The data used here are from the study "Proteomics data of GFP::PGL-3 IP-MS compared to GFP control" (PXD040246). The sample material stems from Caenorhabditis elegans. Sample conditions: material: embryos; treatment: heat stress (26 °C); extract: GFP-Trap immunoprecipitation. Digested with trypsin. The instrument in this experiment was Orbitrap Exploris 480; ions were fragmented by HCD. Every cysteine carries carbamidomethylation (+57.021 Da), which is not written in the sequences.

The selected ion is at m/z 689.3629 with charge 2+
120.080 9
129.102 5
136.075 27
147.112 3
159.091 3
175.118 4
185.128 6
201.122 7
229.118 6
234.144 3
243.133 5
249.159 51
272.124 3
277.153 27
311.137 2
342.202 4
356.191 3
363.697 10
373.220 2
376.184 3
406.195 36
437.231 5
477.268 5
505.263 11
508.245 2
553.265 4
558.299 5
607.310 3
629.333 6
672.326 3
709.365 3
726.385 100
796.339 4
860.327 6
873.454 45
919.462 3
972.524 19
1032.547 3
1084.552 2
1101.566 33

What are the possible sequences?
YIEVFPAGGAPTR (99%)

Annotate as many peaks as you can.
- y8+, 726.385
- a2+, 249.159
- y9+, 873.454
- b3+, 406.195
- y11+, 1101.566
- b2+, 277.153
- imm Y, 136.075
- y10+, 972.524
- b4+, 505.263
- y8++, 363.697
- imm F, 120.080
- int. EV-CO, 201.122
- int. EV, 229.118
- y7+, 629.333
- y6+, 558.299
- int. IE, 243.133
- a4+, 477.268
- y9++, 437.231
- y1+, 175.118
- int. IEV, 342.202
- y3-NH3+, 356.191
- int. EVF, 376.184
- y8-NH3+, 709.365
- y3+, 373.220
- b11-H2O+, 1084.552

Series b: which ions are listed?
b2, b3 and b4.

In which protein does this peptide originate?
RRM domain-containing protein (hrpf-1, Q9BIB7), residues 71 to 83.